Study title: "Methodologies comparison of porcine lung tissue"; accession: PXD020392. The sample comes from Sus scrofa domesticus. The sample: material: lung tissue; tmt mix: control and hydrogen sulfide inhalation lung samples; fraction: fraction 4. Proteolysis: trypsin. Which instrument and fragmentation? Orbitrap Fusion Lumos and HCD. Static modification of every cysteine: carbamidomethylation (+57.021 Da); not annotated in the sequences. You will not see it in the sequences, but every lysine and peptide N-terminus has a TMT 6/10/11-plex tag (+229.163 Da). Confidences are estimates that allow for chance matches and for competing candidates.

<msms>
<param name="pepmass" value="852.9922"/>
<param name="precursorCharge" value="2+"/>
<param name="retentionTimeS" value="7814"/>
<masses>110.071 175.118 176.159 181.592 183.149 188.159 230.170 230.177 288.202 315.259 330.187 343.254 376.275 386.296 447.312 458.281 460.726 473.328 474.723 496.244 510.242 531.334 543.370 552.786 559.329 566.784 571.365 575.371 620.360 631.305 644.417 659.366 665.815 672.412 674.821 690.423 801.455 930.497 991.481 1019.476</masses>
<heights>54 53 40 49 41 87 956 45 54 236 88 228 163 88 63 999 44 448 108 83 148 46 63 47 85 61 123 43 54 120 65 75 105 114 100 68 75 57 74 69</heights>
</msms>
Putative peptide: LDTLEETVQAK
Match confidence: 99%
Competing matches: none close
Modified residues: only the fixed ones
Theoretical neutral mass: 1703.9711 Da
Matched intensity: 57%
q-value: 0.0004
Residues the ladder does not order: T7-V8
Fragment assignments: 230.170 -> cleaved tag, 315.259 -> a1, 343.254 -> b1, 376.275 -> y1, 447.312 -> y2, 458.281 -> b2, 531.334 -> a3, 559.329 -> b3, 575.371 -> y3, 644.417 -> a4, 672.412 -> b4, 801.455 -> b5, 930.497 -> b6